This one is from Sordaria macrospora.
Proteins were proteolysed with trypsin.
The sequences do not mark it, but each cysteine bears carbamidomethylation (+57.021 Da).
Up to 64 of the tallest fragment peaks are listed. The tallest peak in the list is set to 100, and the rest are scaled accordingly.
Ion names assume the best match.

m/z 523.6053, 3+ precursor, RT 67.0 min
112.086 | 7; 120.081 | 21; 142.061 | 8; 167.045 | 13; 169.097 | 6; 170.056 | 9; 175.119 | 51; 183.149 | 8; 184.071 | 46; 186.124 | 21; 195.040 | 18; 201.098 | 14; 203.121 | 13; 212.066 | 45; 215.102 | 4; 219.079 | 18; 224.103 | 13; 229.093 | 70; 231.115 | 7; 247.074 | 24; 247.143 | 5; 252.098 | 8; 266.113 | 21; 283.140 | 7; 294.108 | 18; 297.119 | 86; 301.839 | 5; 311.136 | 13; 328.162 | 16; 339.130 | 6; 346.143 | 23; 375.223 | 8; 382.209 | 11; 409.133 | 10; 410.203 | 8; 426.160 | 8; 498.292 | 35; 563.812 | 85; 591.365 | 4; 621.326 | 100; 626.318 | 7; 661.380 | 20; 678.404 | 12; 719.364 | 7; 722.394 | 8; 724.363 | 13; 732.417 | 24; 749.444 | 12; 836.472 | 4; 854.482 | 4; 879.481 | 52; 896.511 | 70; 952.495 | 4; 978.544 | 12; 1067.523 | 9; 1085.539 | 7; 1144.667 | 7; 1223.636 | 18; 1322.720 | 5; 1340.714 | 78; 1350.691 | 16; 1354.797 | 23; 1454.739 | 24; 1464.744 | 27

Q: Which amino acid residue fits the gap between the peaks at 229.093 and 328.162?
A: The interval measures 99.069 and matches valine (V), residue mass 99.068.

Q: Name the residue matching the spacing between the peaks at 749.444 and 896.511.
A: The distance between the peaks is 147.067, which fits the residue mass of phenylalanine (F), 147.068.

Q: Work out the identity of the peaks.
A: {"y1": 175.119, "y5": 678.404, "y6": 749.444, "y6^2": 375.223, "y7": 896.511, "y8^2": 498.292, "y9^2": 563.812, "y10^2": 621.326, "y11": 1340.714, "b2": 229.093, "b3": 328.162, "y5-17": 661.380, "y6-17": 732.417, "y7-17": 879.481, "y8-17": 978.544, "y10-18": 1223.636, "y12-17^2": 719.364, "b2-17": 212.066, "b3-17": 311.136, "b4-17": 426.160, "a2": 201.098, "int MV-28": 203.121, "int VD": 215.102, "int DM-28": 219.079, "int MV": 231.115, "int DM": 247.074, "int VF": 247.143, "int VDM": 346.143, "immonium R-17": 112.086, "immonium F": 120.081}

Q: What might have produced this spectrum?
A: NNVDMVFASFIRR
Posterior probability: 99%
Close rivals: none close

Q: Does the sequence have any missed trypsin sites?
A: Cleavage did not occur after R12; the total is 1.